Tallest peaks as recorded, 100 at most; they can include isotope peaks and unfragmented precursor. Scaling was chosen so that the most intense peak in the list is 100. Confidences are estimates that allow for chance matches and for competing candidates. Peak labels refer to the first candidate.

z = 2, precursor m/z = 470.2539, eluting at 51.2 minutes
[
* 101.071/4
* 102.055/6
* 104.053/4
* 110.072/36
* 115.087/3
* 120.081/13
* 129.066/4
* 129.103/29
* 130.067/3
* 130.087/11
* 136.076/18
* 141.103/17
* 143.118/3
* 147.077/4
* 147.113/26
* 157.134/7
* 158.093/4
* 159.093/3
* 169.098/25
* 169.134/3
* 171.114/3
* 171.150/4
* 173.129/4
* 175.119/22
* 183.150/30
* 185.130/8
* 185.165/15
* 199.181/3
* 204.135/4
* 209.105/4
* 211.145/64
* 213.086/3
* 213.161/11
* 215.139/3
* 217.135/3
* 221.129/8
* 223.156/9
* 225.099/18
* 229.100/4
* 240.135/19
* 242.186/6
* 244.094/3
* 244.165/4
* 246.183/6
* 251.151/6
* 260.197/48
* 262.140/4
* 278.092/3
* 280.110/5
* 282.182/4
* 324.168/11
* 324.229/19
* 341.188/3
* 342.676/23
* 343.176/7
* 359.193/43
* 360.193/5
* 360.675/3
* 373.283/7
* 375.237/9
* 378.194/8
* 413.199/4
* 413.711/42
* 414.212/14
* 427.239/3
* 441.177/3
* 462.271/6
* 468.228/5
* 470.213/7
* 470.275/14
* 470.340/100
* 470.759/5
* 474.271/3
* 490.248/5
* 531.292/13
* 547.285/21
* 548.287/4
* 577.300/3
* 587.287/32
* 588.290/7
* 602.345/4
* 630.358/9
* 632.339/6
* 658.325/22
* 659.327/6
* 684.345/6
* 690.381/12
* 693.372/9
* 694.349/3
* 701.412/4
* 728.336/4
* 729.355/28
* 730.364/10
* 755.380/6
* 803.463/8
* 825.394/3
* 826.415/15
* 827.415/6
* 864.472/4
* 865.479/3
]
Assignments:
  147.11 y1
  262.14 y2
  359.19 y3
  587.29 y5
  658.33 y6
  729.36 y7
  826.42 y8
  413.71 y8²⁺
  211.15 b2
  282.18 b3
  129.10 y1-H2O
  130.09 y1-NH3
  183.15 a2
  240.14 int. PAA
  468.23 int. PAAPM
  104.05 Imm-M
  360.19 y3+i
  414.21 y8²⁺+i
  588.29 y5+i
  659.33 y6+i
  730.36 y7+i
  827.42 y8+i
Match: LPAAPMPDK (0.99)
Elemental formula: C42H70N10O12S
Calculated monoisotopic mass: 938.4895 Da
Precursor mass error: +3.9 ppm
Precursor neutral mass: 938.493 Da

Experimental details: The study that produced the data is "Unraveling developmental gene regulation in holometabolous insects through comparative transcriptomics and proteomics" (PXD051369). Sample source (organism): Bombyx mori. Protein digestion was performed with trypsin. Peptides were fragmented with HCD and the spectra were recorded on Orbitrap Exploris 480.